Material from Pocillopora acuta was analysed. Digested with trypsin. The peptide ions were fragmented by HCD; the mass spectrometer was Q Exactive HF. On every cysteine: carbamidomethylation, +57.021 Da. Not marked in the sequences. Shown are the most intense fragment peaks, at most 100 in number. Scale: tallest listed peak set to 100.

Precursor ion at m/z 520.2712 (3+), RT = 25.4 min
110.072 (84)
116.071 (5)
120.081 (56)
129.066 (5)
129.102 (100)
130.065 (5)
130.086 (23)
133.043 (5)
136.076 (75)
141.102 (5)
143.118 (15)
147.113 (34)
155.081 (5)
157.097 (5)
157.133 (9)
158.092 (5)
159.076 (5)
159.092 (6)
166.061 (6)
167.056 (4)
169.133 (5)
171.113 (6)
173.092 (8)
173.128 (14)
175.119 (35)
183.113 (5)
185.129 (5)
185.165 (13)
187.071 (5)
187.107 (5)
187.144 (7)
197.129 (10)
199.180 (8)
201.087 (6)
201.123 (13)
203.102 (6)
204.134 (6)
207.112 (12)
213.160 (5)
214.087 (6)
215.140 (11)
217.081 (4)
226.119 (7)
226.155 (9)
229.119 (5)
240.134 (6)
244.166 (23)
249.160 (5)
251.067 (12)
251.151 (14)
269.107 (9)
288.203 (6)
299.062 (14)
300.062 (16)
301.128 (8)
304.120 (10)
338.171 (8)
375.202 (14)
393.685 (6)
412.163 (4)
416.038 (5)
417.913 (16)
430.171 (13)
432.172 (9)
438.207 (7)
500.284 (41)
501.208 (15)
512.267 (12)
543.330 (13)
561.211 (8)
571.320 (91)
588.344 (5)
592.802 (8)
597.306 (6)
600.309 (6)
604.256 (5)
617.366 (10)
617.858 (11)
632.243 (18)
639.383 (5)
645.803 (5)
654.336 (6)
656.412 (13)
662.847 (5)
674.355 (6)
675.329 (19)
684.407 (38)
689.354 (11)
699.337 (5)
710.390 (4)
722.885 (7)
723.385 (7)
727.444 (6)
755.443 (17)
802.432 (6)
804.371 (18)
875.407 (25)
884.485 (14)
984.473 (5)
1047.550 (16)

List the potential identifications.
RLTEALAEYHMPK [99%]

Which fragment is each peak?
110.072  imm H
129.102  y1-H2O
130.086  y1-NH3
136.076  imm Y
147.113  y1
157.133  internal AL-CO
173.092  internal EA-CO
185.129  internal AL
187.144  internal LT-CO
197.129  internal LT-H2O
201.087  internal EA
215.140  internal LT
226.155  y2-H2O
244.166  y2
269.107  internal HM
301.128  internal YH
338.171  y5++
375.202  y3
393.685  y6-H2O++
412.163  internal EYH-H2O
430.171  internal EYH
432.172  internal YHM
438.207  y7++
500.284  b4
501.208  internal AEYH
512.267  y4
561.211  internal EYHM
571.320  b5
592.802  b10++
656.412  a6
675.329  y5
684.407  b6
727.444  a7
755.443  b7
804.371  y6
875.407  y7
884.485  b8
1047.550  b9